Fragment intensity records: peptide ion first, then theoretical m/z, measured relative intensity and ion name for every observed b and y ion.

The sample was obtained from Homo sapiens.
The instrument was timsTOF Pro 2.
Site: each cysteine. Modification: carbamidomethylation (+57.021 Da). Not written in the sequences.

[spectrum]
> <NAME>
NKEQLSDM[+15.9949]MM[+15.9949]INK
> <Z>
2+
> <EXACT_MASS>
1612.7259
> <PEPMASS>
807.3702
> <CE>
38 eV
#mass,I(rel),Ion
372.188,1.00,b3+
700.362,0.47,b6+
799.351,0.62,y6+
1001.410,0.24,y8+
1114.494,0.24,y9+
1371.595,0.90,y11+

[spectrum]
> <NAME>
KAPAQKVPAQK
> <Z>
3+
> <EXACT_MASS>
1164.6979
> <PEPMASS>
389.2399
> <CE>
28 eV
#mass,I(rel),Ion
275.171,0.18,y2+
346.208,0.35,y3+
362.229,0.05,b7++
368.229,0.25,b4+
410.756,0.31,b8++
443.261,1.00,y4+
483.790,0.22,y9++
496.288,0.14,b5+
542.330,0.52,y5+
624.383,0.30,b6+
670.425,0.16,y6+
723.451,0.04,b7+
869.520,0.04,y8+

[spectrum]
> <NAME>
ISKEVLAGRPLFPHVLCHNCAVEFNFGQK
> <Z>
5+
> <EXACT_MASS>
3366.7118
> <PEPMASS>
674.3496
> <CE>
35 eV
#mass,I(rel),Ion
240.134,0.40,y4++
275.171,0.09,y2+
329.218,0.32,b3+
332.193,0.65,y3+
458.261,0.17,b4+
477.790,0.44,b9++
479.261,0.52,y4+
526.317,0.19,b10++
557.329,0.25,b5+
593.304,0.18,y5+
656.393,0.50,b12++
670.413,0.09,b6+
725.830,0.54,y12++
740.373,0.45,y6+
773.449,0.50,b14++
862.388,0.50,y14++
869.415,1.00,y7+
879.525,0.09,b16++
968.484,0.36,y8+
1028.978,0.40,y17++
1039.521,0.12,y9+
1051.626,0.26,b10+
1102.512,0.32,y18++
1164.710,0.18,b11+
1199.551,0.33,y10+
1207.580,0.33,y20++
1313.594,0.20,y11+
1314.681,0.18,b23++
1450.653,0.44,y12+
1610.684,0.32,y13+